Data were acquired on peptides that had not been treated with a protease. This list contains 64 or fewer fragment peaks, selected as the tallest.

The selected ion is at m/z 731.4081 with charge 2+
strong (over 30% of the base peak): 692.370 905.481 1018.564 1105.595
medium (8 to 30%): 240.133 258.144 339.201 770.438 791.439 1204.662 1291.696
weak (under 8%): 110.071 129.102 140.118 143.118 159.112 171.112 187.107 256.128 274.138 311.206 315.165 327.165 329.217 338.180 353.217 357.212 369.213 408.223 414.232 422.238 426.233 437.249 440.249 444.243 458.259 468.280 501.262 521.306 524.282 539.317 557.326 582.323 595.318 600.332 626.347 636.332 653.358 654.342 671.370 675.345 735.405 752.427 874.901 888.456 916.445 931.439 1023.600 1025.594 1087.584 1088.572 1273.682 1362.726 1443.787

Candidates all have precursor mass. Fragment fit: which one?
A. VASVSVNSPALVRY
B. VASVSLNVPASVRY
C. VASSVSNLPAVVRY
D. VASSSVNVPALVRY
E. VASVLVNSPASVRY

Option B, VASVSLNVPASVRY.

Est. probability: 0.99
Labelled peaks: 338.180 [y2], 437.249 [y3], 524.282 [y4], 595.318 [y5], 692.370 [y6], 791.439 [y7], 905.481 [y8], 1018.564 [y9], 1105.595 [y10], 1204.662 [y11], 1291.696 [y12], 1362.726 [y13], 171.112 [b2], 258.144 [b3], 357.212 [b4], 444.243 [b5], 557.326 [b6], 671.370 [b7], 770.438 [b8], 675.345 [y6-17], 888.456 [y8-17], 1087.584 [y10-18], 1088.572 [y10-17], 1273.682 [y12-18], 240.133 [b3-18], 339.201 [b4-18], 426.233 [b5-18], 539.317 [b6-18], 653.358 [b7-18], 654.342 [b7-17], 752.427 [b8-18], 143.118 [a2], 329.217 [a4], 159.112 [SV-28 internal], 187.107 [SV internal], 256.128 [PAS internal], 274.138 [SVS internal], 315.165 [SLN internal], 414.232 [VSLN internal]